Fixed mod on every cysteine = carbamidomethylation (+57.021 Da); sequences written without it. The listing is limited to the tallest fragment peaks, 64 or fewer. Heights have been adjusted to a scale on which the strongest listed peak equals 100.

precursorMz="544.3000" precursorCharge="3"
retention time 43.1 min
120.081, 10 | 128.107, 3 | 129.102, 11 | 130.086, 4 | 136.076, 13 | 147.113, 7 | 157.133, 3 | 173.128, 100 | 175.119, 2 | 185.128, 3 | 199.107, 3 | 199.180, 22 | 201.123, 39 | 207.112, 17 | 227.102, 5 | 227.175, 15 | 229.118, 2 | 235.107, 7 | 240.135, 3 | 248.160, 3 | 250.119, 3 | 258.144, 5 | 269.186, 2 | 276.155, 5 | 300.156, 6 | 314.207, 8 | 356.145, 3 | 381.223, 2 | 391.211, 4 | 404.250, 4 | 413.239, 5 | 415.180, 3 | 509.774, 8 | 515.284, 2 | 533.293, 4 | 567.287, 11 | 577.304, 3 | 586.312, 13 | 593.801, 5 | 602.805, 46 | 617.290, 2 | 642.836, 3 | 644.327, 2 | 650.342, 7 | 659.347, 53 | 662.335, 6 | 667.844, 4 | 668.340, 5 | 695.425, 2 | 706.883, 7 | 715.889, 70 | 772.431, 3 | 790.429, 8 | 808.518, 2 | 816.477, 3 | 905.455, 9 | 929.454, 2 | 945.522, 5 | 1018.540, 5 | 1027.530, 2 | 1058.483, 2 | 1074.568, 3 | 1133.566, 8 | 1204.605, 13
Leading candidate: SLLLADLDKEEKEK
ID confidence: near certain, 99%
Modifications: none
Matched intensity: 80%
Backbone bonds with an ion: 13 of 13
Source protein: Adenomatous polyposis coli protein (APC, P25054)
Location: 142-155
Neutral mass: 1629.878 Da
Residues the ladder does not order: none
Peak identities:
  129.102 y1-H2O
  130.086 y1-NH3
  147.113 y1
  157.133 LA-CO internal
  173.128 a2
  185.128 LA internal
  199.180 LL-CO internal
  201.123 b2
  227.175 LL internal
  229.118 DL internal
  258.144 y2-H2O
  276.155 y2
  300.156 LAD internal
  314.207 b3
  404.250 y3
  413.239 LLAD internal
  415.180 ADLD internal
  509.774 y8++
  515.284 y4-H2O
  533.293 y4
  567.287 y9++
  593.801 y10-H2O++
  602.805 y10++
  644.327 y5-H2O
  650.342 y11-H2O++
  659.347 y11++
  662.335 y5
  706.883 y12-H2O++
  715.889 y12++
  772.431 y13++
  790.429 y6
  905.455 y7
  1018.540 y8
  1133.566 y9
  1204.605 y10

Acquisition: Sample origin: Homo sapiens. The proteins were cleaved with trypsin. Dissociation method: HCD.